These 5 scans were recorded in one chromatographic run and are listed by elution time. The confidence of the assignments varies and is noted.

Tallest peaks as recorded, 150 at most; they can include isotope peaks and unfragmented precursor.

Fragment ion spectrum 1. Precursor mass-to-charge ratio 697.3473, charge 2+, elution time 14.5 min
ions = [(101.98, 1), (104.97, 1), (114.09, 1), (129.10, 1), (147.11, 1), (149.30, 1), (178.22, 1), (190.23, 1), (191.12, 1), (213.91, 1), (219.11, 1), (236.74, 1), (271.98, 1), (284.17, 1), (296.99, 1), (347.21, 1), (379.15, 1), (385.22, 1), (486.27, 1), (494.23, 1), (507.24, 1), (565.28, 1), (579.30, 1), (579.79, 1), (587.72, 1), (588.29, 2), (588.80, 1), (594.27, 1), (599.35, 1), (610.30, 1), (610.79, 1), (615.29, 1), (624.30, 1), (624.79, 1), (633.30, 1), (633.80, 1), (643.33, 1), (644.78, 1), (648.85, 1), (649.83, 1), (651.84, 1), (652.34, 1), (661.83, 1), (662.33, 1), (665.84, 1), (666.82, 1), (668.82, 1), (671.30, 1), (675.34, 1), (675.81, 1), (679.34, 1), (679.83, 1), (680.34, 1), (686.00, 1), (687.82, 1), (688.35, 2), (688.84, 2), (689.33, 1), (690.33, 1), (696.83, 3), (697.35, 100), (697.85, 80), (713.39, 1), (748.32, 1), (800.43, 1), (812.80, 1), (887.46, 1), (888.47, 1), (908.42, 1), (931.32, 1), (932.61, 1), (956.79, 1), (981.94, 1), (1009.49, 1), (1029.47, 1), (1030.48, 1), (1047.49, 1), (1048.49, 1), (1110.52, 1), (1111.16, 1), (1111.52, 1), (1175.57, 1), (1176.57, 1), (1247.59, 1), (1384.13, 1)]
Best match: AFKC[Carbamidomethyl]SSNLTTHK (confident, 99%)
Error: -1.4 ppm
Annotated peaks:
147.11 → y1
284.17 → y2
385.22 → y3
486.27 → y4
599.35 → y5
713.39 → y6
800.43 → y7
887.46 → y8
1047.49 → y9
1175.57 → y10
588.29 → y10(2+)
661.83 → y11(2+)
219.11 → b2
347.21 → b3
507.24 → b4
594.27 → b5
908.42 → b8
1009.49 → b9
1110.52 → b10
1247.59 → b11
624.30 → b11(2+)
129.10 → y1-H2O
1029.47 → y9-H2O
579.30 → y10-H2O(2+)
579.79 → y10-NH3(2+)
615.29 → b11-H2O(2+)
191.12 → a2
688.35 → p-H2O(2+)
688.84 → p-NH3(2+)
697.35 → p(2+)
588.80 → y10(2+) M+1
662.33 → y11(2+) M+1
697.85 → p(2+) M+1
1030.48 → y9-H2O M+1
1048.49 → y9 M+1
1111.52 → b10 M+1
1176.57 → y10 M+1

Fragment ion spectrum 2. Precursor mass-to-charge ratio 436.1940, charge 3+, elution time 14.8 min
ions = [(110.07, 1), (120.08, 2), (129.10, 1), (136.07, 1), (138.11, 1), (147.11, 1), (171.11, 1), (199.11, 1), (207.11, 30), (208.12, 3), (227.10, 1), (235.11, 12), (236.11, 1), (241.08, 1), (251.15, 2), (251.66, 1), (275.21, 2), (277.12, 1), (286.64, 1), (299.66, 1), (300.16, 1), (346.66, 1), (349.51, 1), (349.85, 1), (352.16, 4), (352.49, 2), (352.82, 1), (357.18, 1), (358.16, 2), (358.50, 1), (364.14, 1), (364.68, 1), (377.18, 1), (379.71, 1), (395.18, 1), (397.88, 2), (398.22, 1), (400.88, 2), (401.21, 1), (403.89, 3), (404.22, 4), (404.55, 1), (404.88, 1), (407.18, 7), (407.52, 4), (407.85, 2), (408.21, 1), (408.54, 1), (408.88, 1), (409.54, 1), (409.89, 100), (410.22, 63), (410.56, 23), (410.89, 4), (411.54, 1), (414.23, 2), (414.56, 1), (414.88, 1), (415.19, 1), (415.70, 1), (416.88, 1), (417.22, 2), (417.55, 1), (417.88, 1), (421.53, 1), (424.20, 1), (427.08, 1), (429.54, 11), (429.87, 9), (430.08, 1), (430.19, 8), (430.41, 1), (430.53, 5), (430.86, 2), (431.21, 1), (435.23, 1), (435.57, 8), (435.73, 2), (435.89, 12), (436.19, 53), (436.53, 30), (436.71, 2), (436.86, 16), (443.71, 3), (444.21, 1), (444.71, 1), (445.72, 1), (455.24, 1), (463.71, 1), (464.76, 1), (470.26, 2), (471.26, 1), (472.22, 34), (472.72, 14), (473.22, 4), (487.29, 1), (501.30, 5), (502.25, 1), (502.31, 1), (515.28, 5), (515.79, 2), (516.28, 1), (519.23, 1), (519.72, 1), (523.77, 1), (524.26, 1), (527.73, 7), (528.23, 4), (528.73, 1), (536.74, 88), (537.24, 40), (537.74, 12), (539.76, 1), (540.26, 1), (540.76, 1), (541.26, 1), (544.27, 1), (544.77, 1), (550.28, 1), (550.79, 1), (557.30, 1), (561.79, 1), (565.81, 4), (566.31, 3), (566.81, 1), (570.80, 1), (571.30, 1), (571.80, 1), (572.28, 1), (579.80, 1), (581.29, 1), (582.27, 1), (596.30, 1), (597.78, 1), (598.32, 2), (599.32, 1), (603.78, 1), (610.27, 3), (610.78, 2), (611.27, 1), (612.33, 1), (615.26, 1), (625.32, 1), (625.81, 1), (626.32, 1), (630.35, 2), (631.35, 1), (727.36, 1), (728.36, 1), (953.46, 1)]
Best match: SFEGGHGGSRC[Carbamidomethyl]R (probable, 90%)
Error: -2.4 ppm
Annotated peaks:
346.66 → y6(2+)
415.19 → y7(2+)
443.71 → y8(2+)
472.22 → y9(2+)
536.74 → y10(2+)
358.16 → y10(3+)
610.27 → y11(2+)
407.18 → y11(3+)
235.11 → b2
615.26 → b6
463.71 → y9-NH3(2+)
527.73 → y10-H2O(2+)
207.11 → a2
430.19 → p-H2O(3+)
277.12 → int(FE)
110.07 → imm H
120.08 → imm F
208.12 → a2 M+1
236.11 → b2 M+1
358.50 → y10(3+) M+1
407.52 → y11(3+) M+1
407.85 → y11(3+) M+2
415.70 → y7(2+) M+1
430.53 → p-H2O(3+) M+1
430.86 → p-H2O(3+) M+2
444.21 → y8(2+) M+1
444.71 → y8(2+) M+2
472.72 → y9(2+) M+1
473.22 → y9(2+) M+2
528.23 → y10-H2O(2+) M+1
528.73 → y10-H2O(2+) M+2
537.24 → y10(2+) M+1
537.74 → y10(2+) M+2
610.78 → y11(2+) M+1
611.27 → y11(2+) M+2

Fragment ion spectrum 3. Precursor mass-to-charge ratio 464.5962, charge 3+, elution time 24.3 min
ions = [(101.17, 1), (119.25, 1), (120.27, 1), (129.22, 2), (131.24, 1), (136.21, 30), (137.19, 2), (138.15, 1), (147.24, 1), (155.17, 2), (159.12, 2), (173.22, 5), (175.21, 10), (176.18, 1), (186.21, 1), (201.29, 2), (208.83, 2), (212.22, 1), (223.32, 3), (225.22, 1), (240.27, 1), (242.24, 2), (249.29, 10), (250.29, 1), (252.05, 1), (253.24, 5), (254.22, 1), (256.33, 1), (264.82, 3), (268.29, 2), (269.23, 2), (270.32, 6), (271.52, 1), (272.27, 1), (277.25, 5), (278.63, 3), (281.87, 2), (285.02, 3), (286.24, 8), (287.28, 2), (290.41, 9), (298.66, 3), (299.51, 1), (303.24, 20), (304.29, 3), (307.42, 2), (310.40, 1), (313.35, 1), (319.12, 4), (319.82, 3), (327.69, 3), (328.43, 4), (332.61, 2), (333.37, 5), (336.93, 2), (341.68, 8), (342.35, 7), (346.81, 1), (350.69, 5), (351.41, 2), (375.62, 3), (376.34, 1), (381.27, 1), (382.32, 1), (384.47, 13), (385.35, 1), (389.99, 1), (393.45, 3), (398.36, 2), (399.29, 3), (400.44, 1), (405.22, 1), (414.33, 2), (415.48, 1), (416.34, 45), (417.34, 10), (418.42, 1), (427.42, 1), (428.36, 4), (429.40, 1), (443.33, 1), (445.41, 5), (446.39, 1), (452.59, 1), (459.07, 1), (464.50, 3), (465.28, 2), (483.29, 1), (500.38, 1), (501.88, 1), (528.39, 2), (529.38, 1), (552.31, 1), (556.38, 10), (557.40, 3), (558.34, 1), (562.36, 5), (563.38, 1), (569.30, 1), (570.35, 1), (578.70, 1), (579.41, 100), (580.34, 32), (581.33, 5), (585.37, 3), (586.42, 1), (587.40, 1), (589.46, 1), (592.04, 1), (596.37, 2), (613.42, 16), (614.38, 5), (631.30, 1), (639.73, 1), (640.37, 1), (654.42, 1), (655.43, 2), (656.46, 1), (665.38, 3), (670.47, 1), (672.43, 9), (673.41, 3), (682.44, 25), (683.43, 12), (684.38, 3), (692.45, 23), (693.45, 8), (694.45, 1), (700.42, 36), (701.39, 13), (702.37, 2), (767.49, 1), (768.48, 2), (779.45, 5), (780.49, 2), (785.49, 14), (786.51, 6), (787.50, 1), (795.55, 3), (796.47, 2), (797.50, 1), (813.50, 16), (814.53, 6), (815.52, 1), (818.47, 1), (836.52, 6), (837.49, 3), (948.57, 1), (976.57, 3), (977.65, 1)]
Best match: IRTGQGSIYLQR (possible, 60%); anything else (possible, 40%)
Annotated peaks:
779.45 → y6
350.69 → b7(2+)
818.47 → y7-H2O
298.66 → b6-NH3(2+)

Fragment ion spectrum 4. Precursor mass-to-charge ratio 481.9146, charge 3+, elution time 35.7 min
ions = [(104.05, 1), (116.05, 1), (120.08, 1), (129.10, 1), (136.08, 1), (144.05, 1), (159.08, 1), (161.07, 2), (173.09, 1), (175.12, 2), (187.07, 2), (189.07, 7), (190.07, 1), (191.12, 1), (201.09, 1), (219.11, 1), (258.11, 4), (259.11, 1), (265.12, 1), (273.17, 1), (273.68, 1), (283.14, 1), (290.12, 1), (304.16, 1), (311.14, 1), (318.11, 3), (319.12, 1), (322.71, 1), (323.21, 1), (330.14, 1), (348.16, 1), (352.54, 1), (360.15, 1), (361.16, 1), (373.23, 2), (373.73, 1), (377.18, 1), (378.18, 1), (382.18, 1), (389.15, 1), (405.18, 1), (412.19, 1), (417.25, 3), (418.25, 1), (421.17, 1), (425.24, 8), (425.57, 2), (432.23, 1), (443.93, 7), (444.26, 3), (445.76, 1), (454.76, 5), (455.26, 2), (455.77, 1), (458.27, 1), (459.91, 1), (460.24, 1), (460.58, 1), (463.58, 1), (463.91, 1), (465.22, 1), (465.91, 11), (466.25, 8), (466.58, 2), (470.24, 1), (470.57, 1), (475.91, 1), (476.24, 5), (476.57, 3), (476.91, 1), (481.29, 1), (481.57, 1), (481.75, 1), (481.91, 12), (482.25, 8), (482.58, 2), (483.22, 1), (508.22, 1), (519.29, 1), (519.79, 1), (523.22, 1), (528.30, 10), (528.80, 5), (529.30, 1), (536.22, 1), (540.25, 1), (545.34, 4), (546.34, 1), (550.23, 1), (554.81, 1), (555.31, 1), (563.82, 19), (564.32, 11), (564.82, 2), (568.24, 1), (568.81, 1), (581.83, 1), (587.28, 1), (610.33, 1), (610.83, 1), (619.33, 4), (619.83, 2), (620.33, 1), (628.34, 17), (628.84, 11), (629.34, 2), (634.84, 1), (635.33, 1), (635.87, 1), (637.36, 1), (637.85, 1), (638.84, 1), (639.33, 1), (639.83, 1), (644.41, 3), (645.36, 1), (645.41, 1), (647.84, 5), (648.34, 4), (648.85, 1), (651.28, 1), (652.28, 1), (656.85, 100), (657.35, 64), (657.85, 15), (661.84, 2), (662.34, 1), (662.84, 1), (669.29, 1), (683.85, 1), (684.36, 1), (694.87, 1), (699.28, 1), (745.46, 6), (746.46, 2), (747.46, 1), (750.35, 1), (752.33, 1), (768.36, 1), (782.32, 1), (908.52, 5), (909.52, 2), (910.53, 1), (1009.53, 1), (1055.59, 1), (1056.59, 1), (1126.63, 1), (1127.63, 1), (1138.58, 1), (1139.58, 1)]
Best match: MGEAFYTVKLER (confident, 99%)
Error: -0.6 ppm
Annotated peaks:
175.12 → y1
304.16 → y2
417.25 → y3
545.34 → y4
273.17 → y4(2+)
644.41 → y5
322.71 → y5(2+)
745.46 → y6
373.23 → y6(2+)
908.52 → y7
454.76 → y7(2+)
1055.59 → y8
528.30 → y8(2+)
1126.63 → y9
563.82 → y9(2+)
628.34 → y10(2+)
656.85 → y11(2+)
189.07 → b2
318.11 → b3
389.15 → b4
536.22 → b5
699.28 → b6
445.76 → y7-H2O(2+)
519.29 → y8-H2O(2+)
554.81 → y9-H2O(2+)
619.33 → y10-H2O(2+)
647.84 → y11-H2O(2+)
782.32 → b7-H2O
161.07 → a2
290.12 → a3
361.16 → a4
508.22 → a5
475.91 → p-H2O(3+)
476.24 → p-NH3(3+)
481.91 → p(3+)
159.08 → int(GE-CO)
173.09 → int(EA-CO)
187.07 → int(GE)
191.12 → int(AF-CO)
201.09 → int(EA)
219.11 → int(AF)
258.11 → int(GEA)
265.12 → int(YT)
283.14 → int(FY-CO)
311.14 → int(FY)
330.14 → int(EAF-H2O)
348.16 → int(EAF)
382.18 → int(AFY)
405.18 → int(GEAF)
412.19 → int(FYT)
483.22 → int(AFYT)
104.05 → imm M
120.08 → imm F
136.08 → imm Y
190.07 → b2 M+1
259.11 → int(GEA) M+1
273.68 → y4(2+) M+1
319.12 → b3 M+1
323.21 → y5(2+) M+1
373.73 → y6(2+) M+1
418.25 → y3 M+1
455.26 → y7(2+) M+1
455.77 → y7(2+) M+2
476.57 → p-NH3(3+) M+1
476.91 → p-NH3(3+) M+2
482.25 → p(3+) M+1
482.58 → p(3+) M+2
519.79 → y8-H2O(2+) M+1
528.80 → y8(2+) M+1
529.30 → y8(2+) M+2
546.34 → y4 M+1
555.31 → y9-H2O(2+) M+1
564.32 → y9(2+) M+1
564.82 → y9(2+) M+2
619.83 → y10-H2O(2+) M+1
620.33 → y10-H2O(2+) M+2
628.84 → y10(2+) M+1
629.34 → y10(2+) M+2
645.41 → y5 M+1
648.34 → y11-H2O(2+) M+1
648.85 → y11-H2O(2+) M+2
657.35 → y11(2+) M+1
657.85 → y11(2+) M+2
746.46 → y6 M+1
747.46 → y6 M+2
909.52 → y7 M+1
910.53 → y7 M+2
1056.59 → y8 M+1
1127.63 → y9 M+1

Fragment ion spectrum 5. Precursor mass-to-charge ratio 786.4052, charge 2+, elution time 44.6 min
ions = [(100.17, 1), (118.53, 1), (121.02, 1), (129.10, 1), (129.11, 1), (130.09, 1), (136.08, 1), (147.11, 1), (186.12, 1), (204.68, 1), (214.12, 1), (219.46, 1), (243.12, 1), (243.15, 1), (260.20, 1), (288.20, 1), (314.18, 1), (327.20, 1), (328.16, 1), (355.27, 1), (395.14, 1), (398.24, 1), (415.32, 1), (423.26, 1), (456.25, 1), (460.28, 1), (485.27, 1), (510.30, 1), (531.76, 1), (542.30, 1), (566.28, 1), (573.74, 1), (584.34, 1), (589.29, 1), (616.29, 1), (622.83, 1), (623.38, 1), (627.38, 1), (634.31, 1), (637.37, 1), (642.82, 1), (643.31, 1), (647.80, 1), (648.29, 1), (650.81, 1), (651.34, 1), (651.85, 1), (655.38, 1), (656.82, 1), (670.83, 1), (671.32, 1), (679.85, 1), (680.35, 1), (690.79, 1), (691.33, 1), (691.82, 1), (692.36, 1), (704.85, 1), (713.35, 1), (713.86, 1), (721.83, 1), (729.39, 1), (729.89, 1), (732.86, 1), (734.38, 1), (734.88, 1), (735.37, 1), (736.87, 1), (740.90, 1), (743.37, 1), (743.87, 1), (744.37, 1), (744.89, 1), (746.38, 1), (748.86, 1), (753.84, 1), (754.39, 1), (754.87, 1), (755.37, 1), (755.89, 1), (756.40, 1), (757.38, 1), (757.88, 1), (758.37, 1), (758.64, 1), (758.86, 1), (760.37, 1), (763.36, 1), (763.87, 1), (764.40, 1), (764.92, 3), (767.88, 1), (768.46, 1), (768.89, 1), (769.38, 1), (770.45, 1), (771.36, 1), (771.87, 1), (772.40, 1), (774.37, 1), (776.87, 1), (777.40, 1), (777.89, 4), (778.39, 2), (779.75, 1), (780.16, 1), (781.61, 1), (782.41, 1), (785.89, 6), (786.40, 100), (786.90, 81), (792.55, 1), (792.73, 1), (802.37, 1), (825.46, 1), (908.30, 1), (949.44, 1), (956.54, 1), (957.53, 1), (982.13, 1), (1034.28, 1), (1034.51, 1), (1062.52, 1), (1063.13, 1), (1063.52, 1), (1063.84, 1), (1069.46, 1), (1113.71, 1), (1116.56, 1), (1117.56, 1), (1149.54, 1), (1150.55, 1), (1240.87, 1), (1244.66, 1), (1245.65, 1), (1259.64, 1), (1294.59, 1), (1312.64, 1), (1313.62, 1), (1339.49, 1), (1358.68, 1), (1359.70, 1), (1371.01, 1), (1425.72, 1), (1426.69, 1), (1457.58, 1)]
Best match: NVNKC[Carbamidomethyl]WFLSYIK (confident, 99%)
Error: -0.5 ppm
Annotated peaks:
147.11 → y1
260.20 → y2
423.26 → y3
510.30 → y4
623.38 → y5
770.45 → y6
956.54 → y7
1116.56 → y8
1244.66 → y9
622.83 → y9(2+)
1358.68 → y10
679.85 → y10(2+)
729.39 → y11(2+)
214.12 → b2
328.16 → b3
456.25 → b4
616.29 → b5
802.37 → b6
949.44 → b7
1062.52 → b8
531.76 → b8(2+)
1149.54 → b9
1312.64 → b10
656.82 → b10(2+)
1425.72 → b11
713.35 → b11(2+)
129.10 → y1-H2O
130.09 → y1-NH3
670.83 → y10-H2O(2+)
566.28 → b9-H2O(2+)
1294.59 → b10-H2O
647.80 → b10-H2O(2+)
648.29 → b10-NH3(2+)
704.85 → b11-NH3(2+)
186.12 → a2
774.37 → a6
777.40 → p-H2O(2+)
777.89 → p-NH3(2+)
786.40 → p(2+)
243.15 → int(NK)
136.08 → imm Y
680.35 → y10(2+) M+1
729.89 → y11(2+) M+1
778.39 → p-NH3(2+) M+1
786.90 → p(2+) M+1
1063.52 → b8 M+1
1117.56 → y8 M+1
1150.55 → b9 M+1
1245.65 → y9 M+1

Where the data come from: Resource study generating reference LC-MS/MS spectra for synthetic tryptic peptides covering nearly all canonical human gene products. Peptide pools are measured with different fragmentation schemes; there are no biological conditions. Sample conditions: run type: standard. Fragmented by HCD. Origin: chemical peptide synthesis.